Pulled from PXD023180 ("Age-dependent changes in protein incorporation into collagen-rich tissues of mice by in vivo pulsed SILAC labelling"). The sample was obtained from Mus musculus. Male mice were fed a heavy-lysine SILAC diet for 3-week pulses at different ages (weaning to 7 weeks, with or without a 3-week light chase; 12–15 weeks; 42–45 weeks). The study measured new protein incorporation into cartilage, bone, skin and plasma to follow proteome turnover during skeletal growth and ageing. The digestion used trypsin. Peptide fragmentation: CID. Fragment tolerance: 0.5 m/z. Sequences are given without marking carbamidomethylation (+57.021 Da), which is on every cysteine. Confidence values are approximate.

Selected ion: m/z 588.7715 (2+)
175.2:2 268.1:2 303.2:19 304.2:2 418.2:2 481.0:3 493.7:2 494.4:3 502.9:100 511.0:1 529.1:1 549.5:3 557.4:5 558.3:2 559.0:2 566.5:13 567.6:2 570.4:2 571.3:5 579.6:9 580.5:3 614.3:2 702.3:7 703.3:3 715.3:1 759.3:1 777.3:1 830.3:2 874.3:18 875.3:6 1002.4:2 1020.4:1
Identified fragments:
- 502.9: y10++
- 303.2: y3
- 874.3: b9
- 579.6: p-H2O++
- 875.3: b9 iso1
- 1002.4: b11
- 418.2: y4
- 175.2: y1
Call: GDTGNTGRDGAR
How sure: probable, 90%
Not ruled out: -
Mods: none
Calculated monoisotopic mass: 1175.5279 Da
Mass error: +0.4 ppm
Organism: Mus musculus